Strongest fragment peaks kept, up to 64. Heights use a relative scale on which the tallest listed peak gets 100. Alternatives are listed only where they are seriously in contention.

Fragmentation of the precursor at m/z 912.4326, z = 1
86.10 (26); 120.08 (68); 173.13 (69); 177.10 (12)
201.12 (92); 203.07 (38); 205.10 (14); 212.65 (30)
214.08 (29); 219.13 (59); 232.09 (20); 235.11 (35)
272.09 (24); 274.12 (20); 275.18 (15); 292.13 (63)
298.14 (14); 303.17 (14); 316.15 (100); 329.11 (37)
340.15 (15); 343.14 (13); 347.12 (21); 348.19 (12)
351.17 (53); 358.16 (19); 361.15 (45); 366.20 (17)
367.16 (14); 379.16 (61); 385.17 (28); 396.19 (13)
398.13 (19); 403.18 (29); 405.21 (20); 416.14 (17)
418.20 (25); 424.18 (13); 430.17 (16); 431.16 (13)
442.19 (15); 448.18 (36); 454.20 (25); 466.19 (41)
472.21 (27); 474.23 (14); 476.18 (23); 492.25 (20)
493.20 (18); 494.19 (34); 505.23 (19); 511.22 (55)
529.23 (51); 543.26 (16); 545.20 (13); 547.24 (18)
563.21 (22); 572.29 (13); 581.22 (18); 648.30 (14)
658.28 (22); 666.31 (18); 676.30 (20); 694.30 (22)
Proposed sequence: SLDSSGFSL
Estimated confidence: confident
Theoretical neutral mass: 911.4236 Da
Precursor mass error: +1.9 ppm
Cleavages seen: 5 of 8
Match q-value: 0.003
Species: Homo sapiens
Neutral mass: 911.425 Da
Peak annotations: 86.10 (imm L/I), 120.08 (imm F), 173.13 (a2), 201.12 (b2), 214.08 (internal SSG-H2O), 219.13 (y2), 232.09 (internal SSG), 274.12 (internal SGF-H2O), 292.13 (internal SGF), 316.15 (b3), 347.12 (internal DSSG), 348.19 (y3-H2O), 366.20 (y3), 379.16 (internal SSGF), 385.17 (b4-H2O), 403.18 (b4), 405.21 (y4-H2O), 472.21 (b5-H2O), 492.25 (y5-H2O), 529.23 (b6-H2O), 547.24 (b6), 666.31 (a7), 676.30 (b7-H2O), 694.30 (b7)

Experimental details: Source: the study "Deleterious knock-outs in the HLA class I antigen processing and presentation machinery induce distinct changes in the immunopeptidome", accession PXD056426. Species of origin: Homo sapiens. The spectra come from peptides that were not subjected to protease digestion. Setup: Q Exactive HF, HCD.